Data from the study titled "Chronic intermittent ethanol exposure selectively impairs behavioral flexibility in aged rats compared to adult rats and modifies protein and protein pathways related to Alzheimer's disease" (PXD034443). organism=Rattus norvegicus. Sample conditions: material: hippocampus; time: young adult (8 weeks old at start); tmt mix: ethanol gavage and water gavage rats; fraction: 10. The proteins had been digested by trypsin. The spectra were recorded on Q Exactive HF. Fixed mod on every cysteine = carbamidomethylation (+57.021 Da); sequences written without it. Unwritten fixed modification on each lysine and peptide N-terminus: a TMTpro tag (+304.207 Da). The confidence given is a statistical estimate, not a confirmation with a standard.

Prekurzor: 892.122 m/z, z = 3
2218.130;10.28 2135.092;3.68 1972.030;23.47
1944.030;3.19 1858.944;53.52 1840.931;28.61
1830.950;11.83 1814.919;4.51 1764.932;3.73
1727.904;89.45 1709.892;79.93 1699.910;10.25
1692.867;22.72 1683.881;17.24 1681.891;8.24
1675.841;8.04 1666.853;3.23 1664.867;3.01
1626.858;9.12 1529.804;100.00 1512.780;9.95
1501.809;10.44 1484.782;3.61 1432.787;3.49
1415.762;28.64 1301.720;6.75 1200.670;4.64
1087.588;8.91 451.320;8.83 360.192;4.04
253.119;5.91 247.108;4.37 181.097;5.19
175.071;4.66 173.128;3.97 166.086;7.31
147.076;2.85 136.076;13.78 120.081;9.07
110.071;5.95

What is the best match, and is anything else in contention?
WVRPEDLTNNPTMIYTVSSF [99%]

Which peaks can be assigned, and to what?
[(120.081, "immonium F"), (136.076, "immonium Y"), (147.076, "int. SS-CO"), (166.086, "y1"), (175.071, "int. SS"), (253.119, "y2"), (1087.588, "b6"), (1200.670, "b7"), (1301.720, "b8"), (1415.762, "b9"), (1501.809, "a10"), (1512.780, "b10-NH3"), (1529.804, "b10"), (1626.858, "b11"), (1699.910, "a12"), (1709.892, "b12-H2O"), (1727.904, "b12"), (1830.950, "a13"), (1840.931, "b13-H2O"), (1858.944, "b13"), (1944.030, "a14"), (1972.030, "b14"), (2135.092, "b15"), (2218.130, "b16-H2O")]

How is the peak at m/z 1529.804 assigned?
Peak at m/z 1529.804, assigned b10: the first 10 residues (WVRPEDLTNN), charge 1+.

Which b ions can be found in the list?
b6, b7, b8, b9, b10, b11, b12, b13, b14 and b15.

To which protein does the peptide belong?
Calpain-7 (Capn7, Q499T5), residues 261 to 280.

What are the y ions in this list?
y1 and y2.